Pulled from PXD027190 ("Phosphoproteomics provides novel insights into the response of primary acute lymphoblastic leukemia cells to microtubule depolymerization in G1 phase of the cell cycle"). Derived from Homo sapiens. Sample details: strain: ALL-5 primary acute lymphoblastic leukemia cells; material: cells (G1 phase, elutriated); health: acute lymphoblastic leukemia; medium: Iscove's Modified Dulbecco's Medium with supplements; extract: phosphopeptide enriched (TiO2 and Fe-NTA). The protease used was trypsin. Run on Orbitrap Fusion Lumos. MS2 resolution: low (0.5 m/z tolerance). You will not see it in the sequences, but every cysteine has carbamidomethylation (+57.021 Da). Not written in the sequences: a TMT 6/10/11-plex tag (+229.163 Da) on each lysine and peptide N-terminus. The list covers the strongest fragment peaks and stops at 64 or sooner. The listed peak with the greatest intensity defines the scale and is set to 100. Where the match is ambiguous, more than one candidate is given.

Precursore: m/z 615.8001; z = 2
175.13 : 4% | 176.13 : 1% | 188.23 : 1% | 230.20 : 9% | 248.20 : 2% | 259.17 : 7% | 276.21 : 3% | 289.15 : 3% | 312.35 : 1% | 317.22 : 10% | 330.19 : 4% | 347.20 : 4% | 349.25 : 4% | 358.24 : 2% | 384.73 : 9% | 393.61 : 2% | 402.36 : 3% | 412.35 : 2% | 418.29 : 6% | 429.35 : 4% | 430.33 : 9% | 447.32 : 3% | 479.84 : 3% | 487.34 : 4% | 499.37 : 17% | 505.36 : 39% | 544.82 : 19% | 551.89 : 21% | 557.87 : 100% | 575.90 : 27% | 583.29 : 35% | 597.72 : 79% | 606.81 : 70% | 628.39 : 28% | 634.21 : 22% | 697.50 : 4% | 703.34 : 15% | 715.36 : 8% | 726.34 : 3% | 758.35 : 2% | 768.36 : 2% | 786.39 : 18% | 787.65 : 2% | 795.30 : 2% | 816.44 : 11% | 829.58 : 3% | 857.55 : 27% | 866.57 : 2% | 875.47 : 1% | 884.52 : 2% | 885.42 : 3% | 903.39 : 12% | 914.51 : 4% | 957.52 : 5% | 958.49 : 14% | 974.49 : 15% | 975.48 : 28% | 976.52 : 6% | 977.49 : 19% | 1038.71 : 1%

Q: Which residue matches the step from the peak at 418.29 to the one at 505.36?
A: The step is 87.07; serine (S) has residue mass 87.03 and matches it.

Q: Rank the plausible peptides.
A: SLS[+79.9663]ESAATR
Confidence: 99%

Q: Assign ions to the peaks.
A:
m/z 175.13: y1
m/z 259.17: y2-17
m/z 276.21: y2
m/z 289.15: a1
m/z 317.22: b1
m/z 330.19: y3-17
m/z 347.20: y3
m/z 402.36: a2
m/z 412.35: b2-18
m/z 418.29: y4
m/z 430.33: b2
m/z 487.34: y5-18
m/z 499.37: b3-98
m/z 505.36: y5
m/z 606.81: precursor-18^2
m/z 628.39: b4-98
m/z 634.21: y6
m/z 703.34: y7-98
m/z 715.36: b5-98
m/z 726.34: b4
m/z 786.39: b6-98
m/z 795.30: b5-18
m/z 816.44: y8-98
m/z 857.55: b7-98
m/z 884.52: b6
m/z 914.51: y8
m/z 958.49: b8-98